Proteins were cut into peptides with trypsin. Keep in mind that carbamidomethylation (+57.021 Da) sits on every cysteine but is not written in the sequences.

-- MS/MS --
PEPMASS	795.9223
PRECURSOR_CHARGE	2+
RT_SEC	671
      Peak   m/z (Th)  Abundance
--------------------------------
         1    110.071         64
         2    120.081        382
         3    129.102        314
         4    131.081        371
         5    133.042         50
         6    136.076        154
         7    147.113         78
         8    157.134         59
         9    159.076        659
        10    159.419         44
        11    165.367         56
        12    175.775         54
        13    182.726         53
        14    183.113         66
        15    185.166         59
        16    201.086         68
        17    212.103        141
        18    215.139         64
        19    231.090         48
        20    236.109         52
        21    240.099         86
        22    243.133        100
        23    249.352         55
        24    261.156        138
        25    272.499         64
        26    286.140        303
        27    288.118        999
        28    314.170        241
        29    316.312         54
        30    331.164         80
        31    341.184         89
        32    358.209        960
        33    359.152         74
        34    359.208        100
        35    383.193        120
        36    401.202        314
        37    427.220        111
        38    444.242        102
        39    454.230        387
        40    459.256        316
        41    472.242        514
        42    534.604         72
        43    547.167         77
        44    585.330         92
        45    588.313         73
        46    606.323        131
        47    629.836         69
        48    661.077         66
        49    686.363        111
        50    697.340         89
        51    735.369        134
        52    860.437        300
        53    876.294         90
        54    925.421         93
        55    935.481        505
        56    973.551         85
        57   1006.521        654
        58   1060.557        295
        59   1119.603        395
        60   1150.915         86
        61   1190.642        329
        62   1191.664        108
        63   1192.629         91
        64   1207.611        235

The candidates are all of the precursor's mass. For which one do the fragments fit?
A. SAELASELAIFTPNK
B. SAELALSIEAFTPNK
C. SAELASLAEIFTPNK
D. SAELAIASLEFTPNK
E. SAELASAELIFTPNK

Answer: D
b and y ions with a match: 11 for A, 13 for B, 11 for C, 15 for D and 11 for E.

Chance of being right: 99%
Assigned peaks: 120.081 = Imm-F, 129.102 = y1-H2O+, 131.081 = a2+, 147.113 = y1+, 159.076 = b2+, 201.086 = internal-AE, 212.103 = internal-PN, 215.139 = internal-EL-CO, 243.133 = internal-EL, 261.156 = y2+, 288.118 = b3+, 314.170 = internal-AEL, 341.184 = y3-NH3+, 358.209 = y3+, 383.193 = b4-H2O+, 401.202 = b4+, 444.242 = a5+, 454.230 = b5-H2O+, 459.256 = y4+, 472.242 = b5+, 585.330 = b6+, 588.313 = y5-H2O+, 606.323 = y5+, 735.369 = y6+, 935.481 = y8+, 1006.521 = y9+, 1119.603 = y10+, 1190.642 = y11+